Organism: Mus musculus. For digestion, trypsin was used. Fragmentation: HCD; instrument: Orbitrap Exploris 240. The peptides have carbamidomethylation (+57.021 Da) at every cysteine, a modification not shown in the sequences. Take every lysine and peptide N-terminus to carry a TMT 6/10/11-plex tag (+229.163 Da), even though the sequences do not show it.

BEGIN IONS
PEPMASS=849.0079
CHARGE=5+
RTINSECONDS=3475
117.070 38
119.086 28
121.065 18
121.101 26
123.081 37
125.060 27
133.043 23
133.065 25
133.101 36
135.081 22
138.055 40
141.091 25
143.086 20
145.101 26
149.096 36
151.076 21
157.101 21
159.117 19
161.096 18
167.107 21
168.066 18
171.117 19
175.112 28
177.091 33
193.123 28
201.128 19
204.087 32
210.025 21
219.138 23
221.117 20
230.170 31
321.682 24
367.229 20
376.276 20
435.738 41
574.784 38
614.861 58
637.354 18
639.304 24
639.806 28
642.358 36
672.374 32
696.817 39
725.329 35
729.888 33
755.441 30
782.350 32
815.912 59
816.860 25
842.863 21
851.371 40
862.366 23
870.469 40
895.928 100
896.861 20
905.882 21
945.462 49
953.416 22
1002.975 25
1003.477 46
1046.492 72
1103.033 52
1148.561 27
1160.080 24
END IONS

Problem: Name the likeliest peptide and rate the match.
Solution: HFQIDYDEDGNCSLIISDVCGDDDAKYTCK, 0.99

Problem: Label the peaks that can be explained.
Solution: 376.276 = y1 +K, 637.354 = y3 +TC, 614.861 = y6(2+) +AKY, 672.374 = y7(2+) +D, 729.888 = y8(2+) +D, 815.912 = y10(2+) +GD, 895.928 = y11(2+) +C, 945.462 = y12(2+) +V, 1002.975 = y13(2+) +D, 1046.492 = y14(2+) +S, 1103.033 = y15(2+) +I, 367.229 = b1 +H, 642.358 = b3 +FQ, 321.682 = b3(2+), 755.441 = b4 +I, 870.469 = b5 +D, 435.738 = b5(2+), 1148.561 = b7 +YD, 574.784 = b7(2+), 639.304 = b8(2+) +E, 696.817 = b9(2+) +D, 725.329 = b10(2+) +G, 782.350 = b11(2+) +N, 862.366 = b12(2+) +C, 905.882 = b13(2+) +S, 953.416 = b14-H2O(2+), 133.043 = Imm-C(cam), 230.170 = whole tag, 639.806 = b8(2+) isotope, 1003.477 = y13(2+) isotope

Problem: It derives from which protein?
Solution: Myosin light chain kinase, smooth muscle (Mylk, Q6PDN3), residues 1876 to 1905.

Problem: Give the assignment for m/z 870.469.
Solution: The signal at m/z 870.469 is annotated b5: the first 5 residues (HFQID), charge 1+.

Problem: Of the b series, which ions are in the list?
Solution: b1, b3, b4, b5, b7, b8, b9, b10, b11, b12 and b13.

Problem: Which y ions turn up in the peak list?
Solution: y1, y3, y6, y7, y8, y10, y11, y12, y13, y14 and y15.